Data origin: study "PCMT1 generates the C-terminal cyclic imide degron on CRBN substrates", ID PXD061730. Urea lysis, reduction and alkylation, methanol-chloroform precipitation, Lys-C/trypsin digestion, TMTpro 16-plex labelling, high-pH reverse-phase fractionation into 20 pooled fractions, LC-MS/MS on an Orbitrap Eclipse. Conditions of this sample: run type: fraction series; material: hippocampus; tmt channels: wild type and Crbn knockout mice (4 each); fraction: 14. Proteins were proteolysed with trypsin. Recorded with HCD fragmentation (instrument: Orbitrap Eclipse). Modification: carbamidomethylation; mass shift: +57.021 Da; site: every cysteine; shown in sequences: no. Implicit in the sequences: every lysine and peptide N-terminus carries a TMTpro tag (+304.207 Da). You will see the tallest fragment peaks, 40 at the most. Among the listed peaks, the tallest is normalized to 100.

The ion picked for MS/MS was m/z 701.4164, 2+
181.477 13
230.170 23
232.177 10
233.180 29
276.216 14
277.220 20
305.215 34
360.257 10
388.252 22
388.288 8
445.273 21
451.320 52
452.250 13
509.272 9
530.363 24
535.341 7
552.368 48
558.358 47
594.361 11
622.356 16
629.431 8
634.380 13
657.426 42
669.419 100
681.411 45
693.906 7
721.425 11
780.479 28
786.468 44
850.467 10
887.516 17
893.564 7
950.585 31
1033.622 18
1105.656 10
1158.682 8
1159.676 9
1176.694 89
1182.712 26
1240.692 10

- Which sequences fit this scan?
  M[Oxidation]GLVETK (prob. 0.99)

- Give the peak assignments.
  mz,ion
669.419,parent-64^2
451.320,y_1
552.368,y_2
558.358,b_3-64
681.411,y_3
786.468,b_5-64
657.426,b_4-64
305.215,cleaved tag
950.585,y_6
780.479,y_4
445.273,b_2-64
887.516,b_6-64
622.356,b_3
452.250,b_1
721.425,b_4
594.361,a_3
850.467,b_5
509.272,b_2
535.341,y_2-17
893.564,y_5